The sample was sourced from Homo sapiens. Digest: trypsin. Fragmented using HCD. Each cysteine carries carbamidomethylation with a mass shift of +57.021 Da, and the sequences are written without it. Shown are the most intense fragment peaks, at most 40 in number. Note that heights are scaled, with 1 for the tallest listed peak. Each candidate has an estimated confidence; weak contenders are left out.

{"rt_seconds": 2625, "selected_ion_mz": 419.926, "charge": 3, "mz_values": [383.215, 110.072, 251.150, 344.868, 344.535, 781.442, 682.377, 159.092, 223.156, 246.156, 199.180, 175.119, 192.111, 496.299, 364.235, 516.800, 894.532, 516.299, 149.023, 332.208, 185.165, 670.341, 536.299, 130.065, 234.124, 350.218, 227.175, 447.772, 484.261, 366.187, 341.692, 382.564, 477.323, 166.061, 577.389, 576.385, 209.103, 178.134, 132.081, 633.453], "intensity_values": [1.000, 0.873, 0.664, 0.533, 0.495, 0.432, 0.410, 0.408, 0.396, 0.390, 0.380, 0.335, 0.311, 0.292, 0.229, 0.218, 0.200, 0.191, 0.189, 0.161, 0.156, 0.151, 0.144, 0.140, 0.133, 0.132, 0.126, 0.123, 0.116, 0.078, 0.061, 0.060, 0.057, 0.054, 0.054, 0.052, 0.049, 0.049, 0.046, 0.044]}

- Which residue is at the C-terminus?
  Arginine, written R.

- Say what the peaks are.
  175.12 y1 +R; 246.16 y2 +A; 383.22 y3 +H; 192.11 y3++; 496.30 y4 +I; 682.38 y5 +W; 341.69 y5++; 781.44 y6 +V; 894.53 y7 +L; 447.77 y7++; 516.30 y8++ +H; 344.54 y8+++; 227.18 b2 +LL; 364.24 b3 +H; 477.32 b4 +L; 576.39 b5 +V; 366.19 y3-NH3; 199.18 a2; 209.10 int HA; 223.16 int LH-CO; 251.15 int LH; 350.22 int HLV; 536.30 int HLVW; 110.07 immonium H; 159.09 immonium W; 344.87 y8+++ isotope; 516.80 y8++ isotope

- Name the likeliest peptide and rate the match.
  LLHLVWIHAR (prob. 0.99)